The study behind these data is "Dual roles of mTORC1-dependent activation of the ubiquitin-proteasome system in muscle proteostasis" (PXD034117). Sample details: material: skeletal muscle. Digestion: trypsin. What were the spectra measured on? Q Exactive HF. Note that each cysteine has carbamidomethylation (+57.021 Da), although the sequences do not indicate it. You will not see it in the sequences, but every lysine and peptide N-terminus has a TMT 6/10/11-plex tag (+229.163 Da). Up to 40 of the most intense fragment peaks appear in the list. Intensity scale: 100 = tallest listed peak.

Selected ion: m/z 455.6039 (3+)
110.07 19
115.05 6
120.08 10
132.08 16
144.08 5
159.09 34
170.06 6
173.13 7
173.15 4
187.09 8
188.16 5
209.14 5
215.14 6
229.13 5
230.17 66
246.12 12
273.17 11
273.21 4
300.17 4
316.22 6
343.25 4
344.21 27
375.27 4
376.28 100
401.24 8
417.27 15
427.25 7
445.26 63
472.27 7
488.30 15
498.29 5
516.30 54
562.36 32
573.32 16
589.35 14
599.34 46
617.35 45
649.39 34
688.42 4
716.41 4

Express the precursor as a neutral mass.
In daltons, 1363.790, from (m/z − 1.00728) × 3.

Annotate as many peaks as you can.
376.28 y1+ +K
562.36 y2+ +W
649.39 y3+ +S
344.21 b1+ +N
445.26 b2+ +T
516.30 b3+ +A
617.35 b4+ +T
716.41 b5+ +V
273.17 y2-NH3++
427.25 b2-H2O+
498.29 b3-H2O+
599.34 b4-H2O+
316.22 a1+
417.27 a2+
488.30 a3+
589.35 a4+
688.42 a5+
159.09 imm(W)
230.17 intact tag

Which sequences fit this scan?
  NTATVSWK (confident, 99%)

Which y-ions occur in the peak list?
y1, y2 and y3.

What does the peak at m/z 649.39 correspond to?
m/z 649.39 is y3+: the last 3 residues (SWK), charge 1+.

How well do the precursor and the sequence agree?
Expected m/z 455.6028; deviation +2.4 ppm.